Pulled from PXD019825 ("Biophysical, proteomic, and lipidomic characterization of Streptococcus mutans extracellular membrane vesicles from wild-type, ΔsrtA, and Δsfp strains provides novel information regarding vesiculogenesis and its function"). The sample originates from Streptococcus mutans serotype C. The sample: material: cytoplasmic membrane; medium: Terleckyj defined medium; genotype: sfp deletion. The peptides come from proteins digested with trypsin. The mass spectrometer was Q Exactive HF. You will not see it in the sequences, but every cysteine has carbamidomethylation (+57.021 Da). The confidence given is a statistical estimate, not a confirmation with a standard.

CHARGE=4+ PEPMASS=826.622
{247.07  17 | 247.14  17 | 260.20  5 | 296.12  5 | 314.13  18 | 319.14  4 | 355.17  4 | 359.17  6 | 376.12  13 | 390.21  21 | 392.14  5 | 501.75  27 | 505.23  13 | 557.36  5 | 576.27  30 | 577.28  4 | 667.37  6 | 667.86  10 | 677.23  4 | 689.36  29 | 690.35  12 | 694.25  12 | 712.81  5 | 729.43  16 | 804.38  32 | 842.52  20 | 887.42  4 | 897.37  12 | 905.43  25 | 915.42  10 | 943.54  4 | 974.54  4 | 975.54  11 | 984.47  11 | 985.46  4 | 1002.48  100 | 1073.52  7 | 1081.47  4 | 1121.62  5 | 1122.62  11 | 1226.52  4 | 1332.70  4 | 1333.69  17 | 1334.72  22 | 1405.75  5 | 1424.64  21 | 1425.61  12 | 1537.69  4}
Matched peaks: 247.07 b2 | 296.12 int. PTD-H2O | 314.13 int. PTD | 319.14 int. FGN | 376.12 b3 | 390.21 y3 | 392.14 int. DEF | 501.75 y9²⁺ | 505.23 y4 | 576.27 y5 | 689.36 y6 | 694.25 b6 | 804.38 y7 | 887.42 y8-H2O | 905.43 y8 | 984.47 y9-H2O | 985.46 y9-NH3 | 1002.48 y9 | 1073.52 y10
Potential peptides:
1. MDEFGNPTTEVNDKGGYFDLAPTDLADNTR - 90%
Calculated mass: 3302.4674 Da
Matched intensity: 59%
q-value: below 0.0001
Source protein: Glutamine synthetase (glnA, A0AAX1K149)
Organism: Streptococcus mutans
Measured neutral mass: 3302.459 Da
Order taken from the database: M1-D2, F4-N6, P7-L20, N28-R30